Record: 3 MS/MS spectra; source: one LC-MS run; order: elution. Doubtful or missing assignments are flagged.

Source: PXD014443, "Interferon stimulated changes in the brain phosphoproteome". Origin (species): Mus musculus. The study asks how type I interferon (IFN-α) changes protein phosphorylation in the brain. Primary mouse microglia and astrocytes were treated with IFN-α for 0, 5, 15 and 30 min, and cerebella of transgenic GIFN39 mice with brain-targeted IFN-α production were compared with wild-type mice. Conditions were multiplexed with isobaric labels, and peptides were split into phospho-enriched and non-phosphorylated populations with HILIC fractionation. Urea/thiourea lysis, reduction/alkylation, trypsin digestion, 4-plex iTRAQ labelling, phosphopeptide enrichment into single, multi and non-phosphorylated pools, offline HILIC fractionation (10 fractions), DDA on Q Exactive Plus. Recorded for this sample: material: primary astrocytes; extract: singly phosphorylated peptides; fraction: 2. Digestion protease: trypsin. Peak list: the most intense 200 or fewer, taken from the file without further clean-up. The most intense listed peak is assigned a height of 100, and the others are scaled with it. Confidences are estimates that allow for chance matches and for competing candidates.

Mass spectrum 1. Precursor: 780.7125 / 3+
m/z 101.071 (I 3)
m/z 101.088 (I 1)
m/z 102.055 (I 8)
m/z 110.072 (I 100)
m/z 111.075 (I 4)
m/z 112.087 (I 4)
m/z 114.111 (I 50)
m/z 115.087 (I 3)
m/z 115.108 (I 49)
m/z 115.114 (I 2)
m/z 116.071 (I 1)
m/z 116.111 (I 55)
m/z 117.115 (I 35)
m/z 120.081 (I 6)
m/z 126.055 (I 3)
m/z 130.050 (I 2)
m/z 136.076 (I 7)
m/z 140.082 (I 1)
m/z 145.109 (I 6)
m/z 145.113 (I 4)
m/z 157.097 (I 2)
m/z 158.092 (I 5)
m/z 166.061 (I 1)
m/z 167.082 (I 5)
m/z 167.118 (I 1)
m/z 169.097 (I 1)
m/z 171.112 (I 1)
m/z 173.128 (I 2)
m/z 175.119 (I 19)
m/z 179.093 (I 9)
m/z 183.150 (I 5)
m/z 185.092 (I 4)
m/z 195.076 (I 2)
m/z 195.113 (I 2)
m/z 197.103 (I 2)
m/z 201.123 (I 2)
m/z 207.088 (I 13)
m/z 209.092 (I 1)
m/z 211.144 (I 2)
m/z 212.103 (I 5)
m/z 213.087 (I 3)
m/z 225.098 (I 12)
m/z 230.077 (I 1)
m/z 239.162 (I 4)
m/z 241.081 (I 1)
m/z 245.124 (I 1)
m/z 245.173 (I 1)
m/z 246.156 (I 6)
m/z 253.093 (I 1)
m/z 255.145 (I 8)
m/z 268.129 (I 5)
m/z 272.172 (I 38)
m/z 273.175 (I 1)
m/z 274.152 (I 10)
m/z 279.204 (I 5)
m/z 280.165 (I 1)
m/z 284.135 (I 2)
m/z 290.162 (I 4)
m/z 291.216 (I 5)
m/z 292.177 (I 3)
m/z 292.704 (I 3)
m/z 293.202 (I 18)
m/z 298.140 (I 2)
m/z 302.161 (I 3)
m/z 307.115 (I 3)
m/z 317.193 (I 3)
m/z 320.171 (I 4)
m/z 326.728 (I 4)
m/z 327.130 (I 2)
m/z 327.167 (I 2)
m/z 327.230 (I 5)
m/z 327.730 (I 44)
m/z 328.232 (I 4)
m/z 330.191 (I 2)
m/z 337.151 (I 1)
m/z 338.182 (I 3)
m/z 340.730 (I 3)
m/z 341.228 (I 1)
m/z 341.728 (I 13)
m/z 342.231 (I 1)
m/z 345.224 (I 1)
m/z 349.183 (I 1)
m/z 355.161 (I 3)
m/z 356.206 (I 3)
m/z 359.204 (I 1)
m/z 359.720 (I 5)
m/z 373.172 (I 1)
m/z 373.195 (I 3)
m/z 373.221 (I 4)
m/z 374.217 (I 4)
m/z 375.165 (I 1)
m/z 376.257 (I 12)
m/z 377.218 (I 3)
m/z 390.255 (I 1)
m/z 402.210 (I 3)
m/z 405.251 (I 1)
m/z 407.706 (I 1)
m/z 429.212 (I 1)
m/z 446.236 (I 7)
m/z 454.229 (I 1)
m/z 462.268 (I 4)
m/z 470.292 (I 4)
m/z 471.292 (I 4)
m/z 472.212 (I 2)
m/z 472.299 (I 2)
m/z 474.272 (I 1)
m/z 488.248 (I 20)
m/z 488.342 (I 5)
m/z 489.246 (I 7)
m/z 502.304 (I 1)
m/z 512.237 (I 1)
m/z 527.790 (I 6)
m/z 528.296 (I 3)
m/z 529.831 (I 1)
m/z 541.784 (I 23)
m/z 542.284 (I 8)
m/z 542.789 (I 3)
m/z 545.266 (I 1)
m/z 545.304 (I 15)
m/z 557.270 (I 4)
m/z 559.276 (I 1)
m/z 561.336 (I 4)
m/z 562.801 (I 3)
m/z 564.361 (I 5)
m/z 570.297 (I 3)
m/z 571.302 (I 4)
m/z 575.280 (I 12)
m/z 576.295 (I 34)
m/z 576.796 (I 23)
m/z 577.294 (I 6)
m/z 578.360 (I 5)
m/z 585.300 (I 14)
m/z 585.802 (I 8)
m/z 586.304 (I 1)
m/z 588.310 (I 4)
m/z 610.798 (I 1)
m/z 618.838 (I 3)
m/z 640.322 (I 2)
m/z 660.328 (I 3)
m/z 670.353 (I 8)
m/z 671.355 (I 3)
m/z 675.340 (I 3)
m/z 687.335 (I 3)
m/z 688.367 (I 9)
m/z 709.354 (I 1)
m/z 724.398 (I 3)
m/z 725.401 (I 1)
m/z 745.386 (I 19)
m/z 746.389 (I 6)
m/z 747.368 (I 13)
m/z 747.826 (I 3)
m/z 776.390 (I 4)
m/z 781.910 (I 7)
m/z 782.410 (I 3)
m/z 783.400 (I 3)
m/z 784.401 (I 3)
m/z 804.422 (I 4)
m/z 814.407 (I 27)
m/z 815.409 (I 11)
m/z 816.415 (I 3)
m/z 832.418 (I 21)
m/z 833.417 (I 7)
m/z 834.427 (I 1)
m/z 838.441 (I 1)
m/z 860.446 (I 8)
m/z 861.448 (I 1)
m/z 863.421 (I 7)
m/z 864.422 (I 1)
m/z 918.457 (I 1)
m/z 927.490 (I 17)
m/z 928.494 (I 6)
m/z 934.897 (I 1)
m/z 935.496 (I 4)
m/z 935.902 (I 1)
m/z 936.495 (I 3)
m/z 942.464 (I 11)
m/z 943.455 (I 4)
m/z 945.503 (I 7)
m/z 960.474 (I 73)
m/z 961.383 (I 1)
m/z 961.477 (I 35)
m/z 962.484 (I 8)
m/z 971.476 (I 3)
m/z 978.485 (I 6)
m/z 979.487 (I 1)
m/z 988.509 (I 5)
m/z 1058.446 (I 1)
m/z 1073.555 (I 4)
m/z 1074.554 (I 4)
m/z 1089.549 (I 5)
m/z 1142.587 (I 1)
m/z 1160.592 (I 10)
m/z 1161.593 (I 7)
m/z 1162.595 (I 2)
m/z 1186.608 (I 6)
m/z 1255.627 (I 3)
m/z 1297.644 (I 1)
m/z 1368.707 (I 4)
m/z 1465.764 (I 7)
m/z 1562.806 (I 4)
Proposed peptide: (itraq4)-EVDSLGSIHSIPSTSVSTGS(ph)R (0.45) / (itraq4)-EVDSLGSIHSIPSTSVST(ph)GSR (0.30) / (itraq4)-EVDSLGSIHSIPSTSVS(ph)TGSR (0.15) / (itraq4)-EVDSLGSIHSIPSTS(ph)VSTGSR (0.05)
Too few site-determining ions to place the modification firmly.
Peak assignments (top candidate): 102.06 immonium E, 110.07 immonium H, 111.08 immonium H 13C, 112.09 immonium R-NH3, 114.11 tag reporter, 115.11 tag reporter, 115.11 tag reporter, 116.11 tag reporter, 117.12 tag reporter, 145.11 cleaved tag, 157.10 internal PS-CO, 158.09 y1-NH3, 167.08 internal PS-H2O, 171.11 internal LG, 173.13 internal SL-CO, 175.12 y1, 183.15 internal IP-CO, 185.09 internal PS, 197.10 internal HS-CO, 201.12 internal SL, 207.09 internal HS-H2O, 211.14 internal IP, 225.10 internal HS, 245.12 y5-H3PO4(2+), 246.16 a1, 274.15 b1, 320.17 internal SIH-H2O, 338.18 internal SIH, 345.22 a2, 373.17 internal DSLG, 373.22 b2, 402.21 y4-H3PO4, 488.25 b3, 541.78 b9(2+), 542.28 b9(2+) 13C, 542.79 b9(2+) 13C2, 557.27 b4-H2O, 559.28 internal PSTSVS, 575.28 b4, 576.30 b10-H2O(2+), 576.80 b10-H2O(2+) 13C, 577.29 b10-H2O(2+) 13C2, 585.30 b10(2+), 585.80 b10(2+) 13C, 586.30 b10(2+) 13C2, 588.31 y6-H3PO4, 670.35 b5-H2O, 671.36 b5-H2O 13C, 675.34 y7-H3PO4, 688.37 b5, 745.39 b6, 746.39 b6 13C, 776.39 y8-H3PO4, 804.42 a7, 814.41 b7-H2O, 815.41 b7-H2O 13C, 816.42 b7-H2O 13C2, 832.42 b7, 833.42 b7 13C, 834.43 b7 13C2, 863.42 y9-H3PO4, 864.42 y9-H3PO4 13C, 927.49 b8-H2O, 928.49 b8-H2O 13C, 945.50 b8, 960.47 y10-H3PO4, 961.48 y10-H3PO4 13C, 962.48 y10-H3PO4 13C2, 1058.45 y10, 1073.56 y11-H3PO4, 1074.55 y11-H3PO4 13C, 1160.59 y12-H3PO4, 1161.59 y12-H3PO4 13C, 1162.60 y12-H3PO4 13C2, 1297.64 y13-H3PO4

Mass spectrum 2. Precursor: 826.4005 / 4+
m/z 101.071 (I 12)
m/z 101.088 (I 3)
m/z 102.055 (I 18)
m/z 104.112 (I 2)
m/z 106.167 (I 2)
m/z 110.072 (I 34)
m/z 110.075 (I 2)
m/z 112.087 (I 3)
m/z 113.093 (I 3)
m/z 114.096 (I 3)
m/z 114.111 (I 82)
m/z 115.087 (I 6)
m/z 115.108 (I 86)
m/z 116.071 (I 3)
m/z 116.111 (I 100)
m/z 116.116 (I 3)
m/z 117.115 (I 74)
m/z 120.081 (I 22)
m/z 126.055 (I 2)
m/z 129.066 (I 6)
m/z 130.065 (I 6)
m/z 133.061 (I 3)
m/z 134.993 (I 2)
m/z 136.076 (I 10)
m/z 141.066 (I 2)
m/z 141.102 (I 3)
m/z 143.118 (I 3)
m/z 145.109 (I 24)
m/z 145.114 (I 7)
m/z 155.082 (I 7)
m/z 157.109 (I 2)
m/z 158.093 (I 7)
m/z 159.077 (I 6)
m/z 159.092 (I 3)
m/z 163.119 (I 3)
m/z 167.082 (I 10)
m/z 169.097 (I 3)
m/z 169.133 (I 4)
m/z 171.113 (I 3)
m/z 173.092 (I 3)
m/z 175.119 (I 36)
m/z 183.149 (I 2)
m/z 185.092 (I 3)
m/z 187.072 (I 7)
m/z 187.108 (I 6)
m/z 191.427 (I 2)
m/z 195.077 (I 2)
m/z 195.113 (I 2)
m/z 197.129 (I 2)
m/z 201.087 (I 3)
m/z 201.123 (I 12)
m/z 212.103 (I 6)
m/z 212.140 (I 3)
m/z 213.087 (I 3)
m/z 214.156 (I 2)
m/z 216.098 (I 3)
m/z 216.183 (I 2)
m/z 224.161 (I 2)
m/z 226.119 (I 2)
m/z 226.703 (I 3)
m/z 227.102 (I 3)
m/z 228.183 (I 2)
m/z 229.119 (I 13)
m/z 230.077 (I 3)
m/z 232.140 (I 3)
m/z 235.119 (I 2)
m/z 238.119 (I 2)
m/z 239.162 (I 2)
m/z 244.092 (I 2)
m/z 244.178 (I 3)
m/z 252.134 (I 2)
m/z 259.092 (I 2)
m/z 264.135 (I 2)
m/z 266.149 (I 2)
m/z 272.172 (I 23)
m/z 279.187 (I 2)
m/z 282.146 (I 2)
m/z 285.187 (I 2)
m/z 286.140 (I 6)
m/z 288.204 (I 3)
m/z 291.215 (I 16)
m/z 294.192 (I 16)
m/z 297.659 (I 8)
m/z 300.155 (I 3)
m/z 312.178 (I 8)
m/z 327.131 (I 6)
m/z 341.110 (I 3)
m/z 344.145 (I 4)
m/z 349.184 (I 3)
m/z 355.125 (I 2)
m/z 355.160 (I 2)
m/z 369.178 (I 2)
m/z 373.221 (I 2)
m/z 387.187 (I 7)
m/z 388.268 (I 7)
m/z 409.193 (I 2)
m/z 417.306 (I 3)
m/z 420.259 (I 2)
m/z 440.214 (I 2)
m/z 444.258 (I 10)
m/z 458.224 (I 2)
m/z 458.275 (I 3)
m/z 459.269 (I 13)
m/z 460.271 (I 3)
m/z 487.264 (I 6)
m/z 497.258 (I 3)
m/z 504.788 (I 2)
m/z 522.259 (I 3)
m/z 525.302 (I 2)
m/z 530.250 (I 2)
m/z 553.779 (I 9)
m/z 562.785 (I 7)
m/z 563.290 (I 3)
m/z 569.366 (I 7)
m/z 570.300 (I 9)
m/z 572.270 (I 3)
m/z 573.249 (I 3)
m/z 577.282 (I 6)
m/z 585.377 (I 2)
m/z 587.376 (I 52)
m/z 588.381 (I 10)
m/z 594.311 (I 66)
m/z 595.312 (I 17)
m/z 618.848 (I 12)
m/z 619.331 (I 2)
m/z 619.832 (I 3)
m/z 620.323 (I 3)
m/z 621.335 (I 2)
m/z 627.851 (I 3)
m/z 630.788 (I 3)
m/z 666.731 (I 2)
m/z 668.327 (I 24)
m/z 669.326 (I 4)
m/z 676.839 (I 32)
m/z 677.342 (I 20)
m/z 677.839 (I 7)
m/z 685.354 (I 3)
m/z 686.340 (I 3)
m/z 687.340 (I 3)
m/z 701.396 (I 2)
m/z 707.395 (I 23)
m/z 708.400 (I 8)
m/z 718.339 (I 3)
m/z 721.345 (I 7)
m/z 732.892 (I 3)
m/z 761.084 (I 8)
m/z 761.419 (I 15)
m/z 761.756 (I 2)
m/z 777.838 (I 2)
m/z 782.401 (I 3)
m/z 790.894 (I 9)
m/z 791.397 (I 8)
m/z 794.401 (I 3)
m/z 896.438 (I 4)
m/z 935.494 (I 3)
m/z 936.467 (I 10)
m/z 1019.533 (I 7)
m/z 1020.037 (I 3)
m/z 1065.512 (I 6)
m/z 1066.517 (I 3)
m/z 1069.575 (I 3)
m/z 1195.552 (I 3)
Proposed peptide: (itraq4)-K(itraq4)ST(ph)PPSSAIDIDATGLDAEENDIPANHR (0.50) / (itraq4)-K(itraq4)S(ph)TPPSSAIDIDATGLDAEENDIPANHR (0.35)
Too few site-determining ions to place the modification firmly.
Peak assignments (top candidate): 102.06 immonium E, 110.07 immonium H, 112.09 immonium R-NH3, 114.11 tag reporter, 115.11 tag reporter, 116.11 tag reporter, 116.12 tag reporter, 117.12 tag reporter, 141.07 internal SA-H2O, 141.10 internal PA-CO, 143.12 internal GL-CO, 145.11 cleaved tag, 155.08 internal AT-H2O, 157.11 y1-H2O, 158.09 y1-NH3, 159.08 internal SA, 167.08 internal PS-H2O, 169.10 internal PA, 171.11 internal GL, 173.09 internal AT, 175.12 y1, 185.09 internal PS, 187.07 internal DA, 195.11 internal PP, 201.09 internal AE, 201.12 internal ID-CO, 216.10 internal EN-CO, 229.12 internal ID, 230.08 internal ND, 244.09 internal EN, 259.09 internal EE, 264.14 internal PPS-H2O, 282.15 internal PPS, 286.14 internal GLD, 294.19 b3-H3PO4(2+), 297.66 y5(2+), 300.16 internal AID, 312.18 y2, 344.15 internal DID, 369.18 internal PPSS, 387.19 internal SAID, 409.19 y3-NH3, 417.31 b1, 440.21 internal NDIP, 497.26 y4, 553.78 b8-H2O(2+), 562.79 b8(2+), 563.29 b8(2+) 13C, 577.28 y5-NH3, 587.38 b3-H3PO4, 588.38 b3-H3PO4 13C, 594.31 y5, 595.31 y5 13C, 619.33 b9(2+), 619.83 b9(2+) 13C, 627.85 b10-H3PO4(2+), 668.33 b3-NH3, 669.33 b3-NH3 13C, 676.84 b10(2+), 677.34 b10(2+) 13C, 677.84 b10(2+) 13C2, 685.35 b3, 707.40 y6, 708.40 y6 13C, 782.40 b4, 790.89 b12(2+), 791.40 b12(2+) 13C, 896.44 b15-H2O(2+), 936.47 y8, 1065.51 y9, 1066.52 y9 13C

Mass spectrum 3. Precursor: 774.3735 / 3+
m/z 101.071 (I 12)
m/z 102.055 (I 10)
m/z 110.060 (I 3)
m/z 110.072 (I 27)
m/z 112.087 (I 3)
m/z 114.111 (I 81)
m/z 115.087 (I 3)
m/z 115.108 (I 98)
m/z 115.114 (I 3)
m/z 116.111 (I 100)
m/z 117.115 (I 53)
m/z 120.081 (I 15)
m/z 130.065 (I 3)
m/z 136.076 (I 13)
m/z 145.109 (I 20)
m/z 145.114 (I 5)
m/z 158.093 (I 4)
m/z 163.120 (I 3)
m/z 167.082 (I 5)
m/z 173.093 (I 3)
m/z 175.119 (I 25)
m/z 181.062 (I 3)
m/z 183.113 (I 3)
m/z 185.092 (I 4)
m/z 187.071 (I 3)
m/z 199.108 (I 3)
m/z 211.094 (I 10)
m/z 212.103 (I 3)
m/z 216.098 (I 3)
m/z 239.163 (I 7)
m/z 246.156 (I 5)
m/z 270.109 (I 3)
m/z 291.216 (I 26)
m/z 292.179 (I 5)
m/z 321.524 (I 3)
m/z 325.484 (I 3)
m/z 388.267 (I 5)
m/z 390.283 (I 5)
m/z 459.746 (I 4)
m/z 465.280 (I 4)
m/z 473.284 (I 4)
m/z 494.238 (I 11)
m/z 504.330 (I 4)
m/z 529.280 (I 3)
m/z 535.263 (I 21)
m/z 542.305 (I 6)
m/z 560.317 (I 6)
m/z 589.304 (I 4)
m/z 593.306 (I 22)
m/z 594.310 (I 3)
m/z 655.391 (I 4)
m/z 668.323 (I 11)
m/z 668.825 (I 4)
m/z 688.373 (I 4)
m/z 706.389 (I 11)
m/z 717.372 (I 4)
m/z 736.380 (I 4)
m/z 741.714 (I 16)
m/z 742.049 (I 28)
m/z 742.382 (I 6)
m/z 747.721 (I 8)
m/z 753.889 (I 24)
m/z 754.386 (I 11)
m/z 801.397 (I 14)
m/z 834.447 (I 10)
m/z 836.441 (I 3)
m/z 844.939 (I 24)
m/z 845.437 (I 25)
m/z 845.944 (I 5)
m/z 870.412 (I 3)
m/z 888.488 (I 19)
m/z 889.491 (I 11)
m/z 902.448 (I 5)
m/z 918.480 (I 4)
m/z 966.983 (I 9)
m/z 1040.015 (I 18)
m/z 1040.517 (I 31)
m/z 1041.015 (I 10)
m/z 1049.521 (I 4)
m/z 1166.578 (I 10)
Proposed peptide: (itraq4)-FQDLS(ph)PSRYDSLVQSQAR (0.99)
Chemical formula: C94[13C]3H154N28[15N]O35P
Calculated mass: 2320.0971 Da
Matched intensity: 66%
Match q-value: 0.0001
Peak assignments: 101.07 immonium Q, 112.09 immonium R-NH3, 114.11 tag reporter, 115.11 tag reporter, 115.11 tag reporter, 116.11 tag reporter, 117.12 tag reporter, 120.08 immonium F, 136.08 immonium Y, 145.11 cleaved tag, 158.09 y1-NH3, 175.12 y1, 246.16 y2, 292.18 b1, 529.28 b8-H3PO4(2+), 535.26 b3, 589.30 y5, 668.32 b10-H3PO4(2+), 668.83 b10-H3PO4(2+) 13C, 688.37 y6, 717.37 b5-H3PO4, 741.71 parent-H3PO4(3+), 742.05 parent-H3PO4(3+) 13C, 742.38 parent-H3PO4(3+) 13C2, 753.89 y13(2+), 754.39 y13(2+) 13C, 844.94 y15-H3PO4(2+), 845.44 y15-H3PO4(2+) 13C, 845.94 y15-H3PO4(2+) 13C2, 888.49 y8, 889.49 y8 13C, 902.45 y16-H3PO4(2+), 1166.58 y10